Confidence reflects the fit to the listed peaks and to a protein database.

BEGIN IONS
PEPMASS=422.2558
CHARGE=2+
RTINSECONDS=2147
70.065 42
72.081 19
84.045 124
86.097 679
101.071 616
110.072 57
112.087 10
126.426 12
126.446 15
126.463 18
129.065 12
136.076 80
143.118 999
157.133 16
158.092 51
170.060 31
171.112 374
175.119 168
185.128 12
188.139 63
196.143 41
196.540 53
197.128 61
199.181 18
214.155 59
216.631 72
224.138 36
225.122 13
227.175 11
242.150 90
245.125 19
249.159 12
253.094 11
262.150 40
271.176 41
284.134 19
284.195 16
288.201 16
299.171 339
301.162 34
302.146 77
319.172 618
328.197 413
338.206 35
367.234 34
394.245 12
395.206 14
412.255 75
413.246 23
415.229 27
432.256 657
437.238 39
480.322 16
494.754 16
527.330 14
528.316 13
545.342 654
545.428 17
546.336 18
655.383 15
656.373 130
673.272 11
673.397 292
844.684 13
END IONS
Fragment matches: 143.12 (a2+) | 86.10 (imm(L/I)) | 432.26 (y4+) | 545.34 (y5+) | 319.17 (y3+) | 101.07 (imm(Q)) | 328.20 (y6-H2O++) | 171.11 (b2+) | 299.17 (b3+) | 673.40 (y6+) | 175.12 (y1+) | 656.37 (y6-NH3+) | 84.05 (imm(Q-NH3)) | 242.15 (internal LQ) | 302.15 (y3-NH3+) | 412.26 (b4+) | 216.63 (y4++) | 214.16 (internal LQ-CO) | 158.09 (y1-NH3+) | 271.18 (a3+) | 262.15 (y2+) | 301.16 (y3-H2O+) | 415.23 (y4-NH3+) | 413.25 (p-H2O++) | 245.13 (y2-NH3+) | 199.18 (internal LL-CO) | 284.20 (internal LLG) | 655.38 (y6-H2O+) | 527.33 (y5-H2O+) | 528.32 (y5-NH3+) | 394.25 (b4-H2O+) | 227.18 (internal LL) | 112.09 (imm(R-NH3))
Candidate: GLQLLGSR
Match confidence: 99%
PTMs: none
Chemical formula: C36H66N12O11
Calculated monoisotopic mass: 842.4974 Da
Share of listed intensity explained: 89%
Precursor neutral mass: 842.497 Da
Order not fixed by the main ion series: G1-L2

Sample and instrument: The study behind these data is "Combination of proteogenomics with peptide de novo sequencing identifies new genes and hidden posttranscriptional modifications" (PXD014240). Sample from Sordaria macrospora. Sample details: strain: R19027 (wild type); genotype: wild type; genome: PRJNA391581; material: mycelium; time: 7 days; medium: BMM liquid medium; method: trypsin digestion, pH 8. Digestion: trypsin.